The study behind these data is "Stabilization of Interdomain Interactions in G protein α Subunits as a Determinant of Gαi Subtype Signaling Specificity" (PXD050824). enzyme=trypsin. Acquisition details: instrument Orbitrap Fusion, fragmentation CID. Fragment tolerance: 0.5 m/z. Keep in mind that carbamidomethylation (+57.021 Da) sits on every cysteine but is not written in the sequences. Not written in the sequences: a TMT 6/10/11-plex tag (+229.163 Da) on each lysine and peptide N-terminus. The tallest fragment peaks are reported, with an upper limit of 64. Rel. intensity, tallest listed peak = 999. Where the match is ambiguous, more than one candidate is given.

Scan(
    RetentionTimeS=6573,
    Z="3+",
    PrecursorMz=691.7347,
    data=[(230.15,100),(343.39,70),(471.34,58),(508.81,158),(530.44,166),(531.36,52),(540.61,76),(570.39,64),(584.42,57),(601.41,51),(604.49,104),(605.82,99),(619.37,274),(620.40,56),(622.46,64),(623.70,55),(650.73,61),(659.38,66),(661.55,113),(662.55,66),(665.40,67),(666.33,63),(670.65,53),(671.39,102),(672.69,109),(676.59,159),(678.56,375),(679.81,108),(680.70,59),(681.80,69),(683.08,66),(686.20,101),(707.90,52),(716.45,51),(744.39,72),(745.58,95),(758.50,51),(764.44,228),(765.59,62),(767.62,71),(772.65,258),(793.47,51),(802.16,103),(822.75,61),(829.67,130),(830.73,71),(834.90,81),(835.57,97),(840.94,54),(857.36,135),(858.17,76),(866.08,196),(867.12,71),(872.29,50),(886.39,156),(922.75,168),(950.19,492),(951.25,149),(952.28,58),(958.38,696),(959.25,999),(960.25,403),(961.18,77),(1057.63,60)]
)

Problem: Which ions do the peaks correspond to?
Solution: 343.39 = b1; 471.34 = b2; 508.81 = y6 2+; 530.44 = y4; 531.36 = y4 13C; 584.42 = b3; 659.38 = y5; 665.40 = y9 2+; 707.90 = b8 2+; 744.39 = b4; 745.58 = y10 2+; 772.65 = b9 2+; 802.16 = y11 2+; 829.67 = b10 2+; 866.08 = y12 2+; 886.39 = b11 2+; 950.19 = b12 2+; 1057.63 = b7

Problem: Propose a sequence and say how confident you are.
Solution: LQLCLAEKENLQR (99%)

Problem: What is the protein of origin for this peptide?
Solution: Tax1-binding protein 1 (TAX1BP1, Q86VP1), residues 325 to 337.